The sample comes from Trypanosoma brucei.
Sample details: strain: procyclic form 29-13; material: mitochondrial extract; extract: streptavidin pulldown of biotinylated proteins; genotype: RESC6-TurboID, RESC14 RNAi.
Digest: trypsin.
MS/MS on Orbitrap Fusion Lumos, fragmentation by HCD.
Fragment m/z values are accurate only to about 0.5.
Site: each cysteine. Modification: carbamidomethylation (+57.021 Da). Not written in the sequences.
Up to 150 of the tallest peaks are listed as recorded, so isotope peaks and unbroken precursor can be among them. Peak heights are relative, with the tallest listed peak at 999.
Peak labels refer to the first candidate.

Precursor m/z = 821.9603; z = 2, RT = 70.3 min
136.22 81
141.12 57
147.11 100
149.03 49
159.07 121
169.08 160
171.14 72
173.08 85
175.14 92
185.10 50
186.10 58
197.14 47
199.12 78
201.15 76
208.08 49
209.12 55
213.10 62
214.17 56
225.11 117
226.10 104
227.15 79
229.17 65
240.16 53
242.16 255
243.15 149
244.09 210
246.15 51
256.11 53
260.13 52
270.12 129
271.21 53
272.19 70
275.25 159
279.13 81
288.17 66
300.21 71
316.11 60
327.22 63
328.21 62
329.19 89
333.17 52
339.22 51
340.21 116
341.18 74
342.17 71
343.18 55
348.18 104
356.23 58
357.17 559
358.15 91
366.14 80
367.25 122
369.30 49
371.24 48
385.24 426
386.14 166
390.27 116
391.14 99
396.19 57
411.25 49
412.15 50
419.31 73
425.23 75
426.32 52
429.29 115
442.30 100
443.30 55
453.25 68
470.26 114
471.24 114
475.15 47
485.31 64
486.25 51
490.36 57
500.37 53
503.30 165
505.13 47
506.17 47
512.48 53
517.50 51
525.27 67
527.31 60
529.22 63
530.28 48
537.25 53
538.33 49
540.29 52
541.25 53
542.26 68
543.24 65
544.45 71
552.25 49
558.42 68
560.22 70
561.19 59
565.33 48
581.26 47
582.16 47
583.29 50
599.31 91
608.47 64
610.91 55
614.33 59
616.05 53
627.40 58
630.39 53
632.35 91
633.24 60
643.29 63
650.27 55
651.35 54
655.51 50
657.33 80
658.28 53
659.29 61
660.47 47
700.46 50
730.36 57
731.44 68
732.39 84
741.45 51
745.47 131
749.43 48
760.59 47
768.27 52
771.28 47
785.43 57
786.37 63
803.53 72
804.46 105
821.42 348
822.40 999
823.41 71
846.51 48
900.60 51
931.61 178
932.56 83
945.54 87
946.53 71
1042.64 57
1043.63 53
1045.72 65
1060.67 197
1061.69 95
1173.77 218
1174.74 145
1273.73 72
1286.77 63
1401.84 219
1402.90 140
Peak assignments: {"147.11": "y1", "159.07": "Imm-W", "225.11": "b2-NH3", "242.16": "b2", "275.25": "y2", "329.19": "a3", "339.22": "b3-H2O", "340.21": "b3-NH3", "357.17": "b3", "358.15": "b3 isotope", "390.27": "y3", "442.30": "a4", "453.25": "b4-NH3", "470.26": "b4", "485.31": "y4-H2O", "503.30": "y4", "565.33": "b5-H2O", "583.29": "b5", "632.35": "y5", "745.47": "y6", "931.61": "y7", "932.56": "y7 isotope", "1042.64": "y8-H2O", "1060.67": "y8", "1061.69": "y8 isotope", "1173.77": "y9", "1174.74": "y9 isotope", "1286.77": "y10", "1401.84": "y11", "1402.90": "y11 isotope"}
Match: LQDILEWLELDKK [confident]
Modifications: none
Calculated mass: 1641.8978 Da
Precursor mass error: +5.0 ppm
Bonds covered: 11 of 12
Protein's organism: Trypanosoma brucei
Observed mass: 1641.906 Da